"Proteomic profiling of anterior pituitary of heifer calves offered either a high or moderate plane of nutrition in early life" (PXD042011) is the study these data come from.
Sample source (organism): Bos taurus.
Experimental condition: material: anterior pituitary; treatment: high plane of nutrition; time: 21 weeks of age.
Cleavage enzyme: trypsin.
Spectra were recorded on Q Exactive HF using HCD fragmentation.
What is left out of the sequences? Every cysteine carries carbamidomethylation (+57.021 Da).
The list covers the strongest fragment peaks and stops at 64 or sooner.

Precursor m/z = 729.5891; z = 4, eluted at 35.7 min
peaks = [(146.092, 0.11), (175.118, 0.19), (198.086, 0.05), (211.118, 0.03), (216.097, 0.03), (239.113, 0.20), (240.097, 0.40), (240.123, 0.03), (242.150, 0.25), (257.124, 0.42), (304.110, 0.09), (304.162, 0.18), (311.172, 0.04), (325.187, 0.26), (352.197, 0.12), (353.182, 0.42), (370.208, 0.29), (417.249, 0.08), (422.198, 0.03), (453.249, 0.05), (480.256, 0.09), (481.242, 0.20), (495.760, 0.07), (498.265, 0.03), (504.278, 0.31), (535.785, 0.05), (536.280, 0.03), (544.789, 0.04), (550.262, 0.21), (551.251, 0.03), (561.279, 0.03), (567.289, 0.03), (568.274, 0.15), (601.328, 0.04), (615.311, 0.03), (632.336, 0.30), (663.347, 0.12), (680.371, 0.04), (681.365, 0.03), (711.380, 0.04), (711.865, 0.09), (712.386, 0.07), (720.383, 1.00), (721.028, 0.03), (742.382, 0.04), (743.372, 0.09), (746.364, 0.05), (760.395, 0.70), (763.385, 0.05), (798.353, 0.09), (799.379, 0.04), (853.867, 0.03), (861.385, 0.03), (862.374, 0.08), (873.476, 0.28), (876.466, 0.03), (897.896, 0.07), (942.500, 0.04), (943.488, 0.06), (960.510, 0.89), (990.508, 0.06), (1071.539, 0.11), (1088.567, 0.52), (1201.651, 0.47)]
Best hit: RHGLSPDLNMAQGYSEESEEERGPAR [highly likely, 90%]
Modifications: none; Molecular formula: C119H187N39O45S; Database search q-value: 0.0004; Protein: Secretogranin-1 (CHGB, A0A140T885); Position in protein: 361-386; Measured neutral mass: 2914.327 Da; Order not shown by the fragments: R1-D7, G13-A25
Assignments:
| m/z | ion |
|---|---|
| 175.118 | y1 |
| 495.760 | b9++ |
| 561.279 | b10++ |
| 763.385 | b7 |
| 798.353 | y14++ |
| 853.867 | y15-NH3++ |
| 862.374 | y15++ |
| 876.466 | b8 |
| 897.896 | y16++ |
| 990.508 | b9 |
Likely interfering peptide: QQIQSIQQSIER/2 at m/z 729.39, with b2 257.124, y2 304.162, b3 370.208, b4 498.265, y4 504.278, y5 632.336, y6 760.395, y7 873.476, y8 960.510, y9 1088.567, y10 1201.651